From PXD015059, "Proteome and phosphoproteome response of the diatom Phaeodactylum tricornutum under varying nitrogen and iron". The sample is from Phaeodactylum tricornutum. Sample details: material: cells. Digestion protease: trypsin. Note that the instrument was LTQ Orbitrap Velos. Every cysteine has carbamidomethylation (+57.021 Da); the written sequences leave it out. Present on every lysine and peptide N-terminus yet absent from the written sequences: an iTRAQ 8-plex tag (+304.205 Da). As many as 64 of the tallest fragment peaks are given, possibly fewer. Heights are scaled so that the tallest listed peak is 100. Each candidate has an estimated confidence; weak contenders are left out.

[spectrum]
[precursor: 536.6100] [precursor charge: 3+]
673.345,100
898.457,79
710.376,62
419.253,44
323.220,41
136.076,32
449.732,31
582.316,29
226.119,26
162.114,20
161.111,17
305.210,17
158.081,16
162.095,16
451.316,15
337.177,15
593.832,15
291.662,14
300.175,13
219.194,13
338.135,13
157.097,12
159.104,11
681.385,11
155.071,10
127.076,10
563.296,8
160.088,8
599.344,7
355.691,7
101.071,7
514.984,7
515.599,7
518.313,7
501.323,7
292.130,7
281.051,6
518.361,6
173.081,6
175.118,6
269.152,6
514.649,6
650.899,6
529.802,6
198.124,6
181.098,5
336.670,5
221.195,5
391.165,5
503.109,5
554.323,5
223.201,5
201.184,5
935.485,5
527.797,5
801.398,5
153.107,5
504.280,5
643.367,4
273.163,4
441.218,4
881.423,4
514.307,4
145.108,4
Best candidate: NYQPQPQCLR, 0.99
Modified residues: only the fixed ones
Chemical formula: C62[13C]7H110N21[15N]O20S
Calculated monoisotopic mass: 1606.8193 Da
Mass error: -6.9 ppm
Intensity explained: 54%
Cleavages seen: 6 of 9
Protein: CS domain-containing protein (PHATRDRAFT_44999, B7FV81)
Residues: 142-151
Protein's organism: Phaeodactylum tricornutum
Precursor neutral mass: 1606.808 Da
Residues whose order the peaks leave open: P6-L9
Assignments: 175.118: y1, 673.345: y5, 337.177: y5²⁺, 801.398: y6, 898.457: y7, 449.732: y7²⁺, 419.253: b1, 582.316: b2, 710.376: b3, 935.485: b5, 881.423: y7-NH3, 441.218: y7-NH3²⁺, 554.323: a2, 198.124: internal QP-CO, 226.119: internal QP, 292.130: internal YQ, 101.071: Q immonium, 136.076: Y immonium, 305.210: cleaved tag